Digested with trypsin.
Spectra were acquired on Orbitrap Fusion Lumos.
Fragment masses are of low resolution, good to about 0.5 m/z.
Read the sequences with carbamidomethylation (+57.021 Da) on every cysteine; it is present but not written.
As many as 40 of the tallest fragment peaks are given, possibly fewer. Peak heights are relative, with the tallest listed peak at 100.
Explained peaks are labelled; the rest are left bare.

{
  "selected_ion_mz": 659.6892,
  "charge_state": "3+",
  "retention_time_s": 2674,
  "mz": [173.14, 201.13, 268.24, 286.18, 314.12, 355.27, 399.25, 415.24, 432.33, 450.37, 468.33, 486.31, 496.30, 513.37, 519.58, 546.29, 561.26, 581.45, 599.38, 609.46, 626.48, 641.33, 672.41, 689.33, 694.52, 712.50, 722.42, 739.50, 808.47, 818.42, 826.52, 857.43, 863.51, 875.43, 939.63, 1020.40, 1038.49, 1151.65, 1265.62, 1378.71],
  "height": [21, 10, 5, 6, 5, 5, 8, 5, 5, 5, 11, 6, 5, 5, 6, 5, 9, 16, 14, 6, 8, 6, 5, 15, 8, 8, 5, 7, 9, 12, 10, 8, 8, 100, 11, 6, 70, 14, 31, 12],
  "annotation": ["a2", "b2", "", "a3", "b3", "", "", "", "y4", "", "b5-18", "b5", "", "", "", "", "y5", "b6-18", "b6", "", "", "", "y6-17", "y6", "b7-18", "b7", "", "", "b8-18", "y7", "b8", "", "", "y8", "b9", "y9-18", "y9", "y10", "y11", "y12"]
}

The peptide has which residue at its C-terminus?
K = lysine.

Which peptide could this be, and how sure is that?
SILTALINLYGEQEDAVK, confident, 99%

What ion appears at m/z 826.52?
You are looking at b8 at m/z 826.52, which corresponds to the first 8 residues (SILTALIN), charge 1+.